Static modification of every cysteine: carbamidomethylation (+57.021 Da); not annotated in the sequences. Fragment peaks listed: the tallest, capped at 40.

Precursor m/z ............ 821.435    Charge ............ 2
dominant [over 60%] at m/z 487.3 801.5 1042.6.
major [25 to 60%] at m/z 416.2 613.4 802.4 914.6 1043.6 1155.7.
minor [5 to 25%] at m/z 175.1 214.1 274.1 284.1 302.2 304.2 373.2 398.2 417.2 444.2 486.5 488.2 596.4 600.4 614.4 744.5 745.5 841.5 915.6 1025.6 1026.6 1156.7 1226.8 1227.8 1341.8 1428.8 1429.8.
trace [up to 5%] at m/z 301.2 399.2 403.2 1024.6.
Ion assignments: 175.1 = y1 +R; 304.2 = y2 +E; 403.2 = y3 +V; 613.4 = y5 +PL; 744.5 = y6 +M; 801.5 = y7 +G; 914.6 = y8 +L; 1042.6 = y9 +Q; 1155.7 = y10 +I; 1226.8 = y11 +A; 1341.8 = y12 +D; 1428.8 = y13 +S; 214.1 = b2 +(carb)-AV; 301.2 = b3 +S; 416.2 = b4 +D; 487.3 = b5 +A; 600.4 = b6 +I; 841.5 = b8 +QL; 596.4 = y5-NH3; 1024.6 = y9-H2O; 1025.6 = y9-NH3; 284.1 = b3-NH3; 398.2 = b4-H2O; 417.2 = b4 iso1; 488.2 = b5 iso1; 614.4 = y5 iso1; 745.5 = y6 iso1; 802.4 = y7 iso1; 915.6 = y8 iso1; 1026.6 = y9-NH3 iso1; 1043.6 = y9 iso1; 1156.7 = y10 iso1; 1227.8 = y11 iso1; 1429.8 = y13 iso1
ID: (carb)-AVSDAIQLGMPLVER, probability 0.90
Calculated monoisotopic mass: 1640.8556 Da
Backbone bonds with an ion: 12 of 14
Measured neutral mass: 1640.855 Da
Residues the ladder does not order: A1-V2, P11-L12

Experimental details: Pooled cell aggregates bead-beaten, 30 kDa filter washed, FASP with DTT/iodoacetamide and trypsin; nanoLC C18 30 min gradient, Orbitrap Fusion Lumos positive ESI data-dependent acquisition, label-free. Conditions of this sample: organism: enrichment culture (Acetobacterium wieringae and Comamonas sp.); material: cells; medium: H2/bicarbonate minimal medium; treatment: isoprene; time: 10 days. enzyme=trypsin. Measured on Orbitrap Fusion Lumos (HCD). Fragment m/z values are accurate only to about 0.5.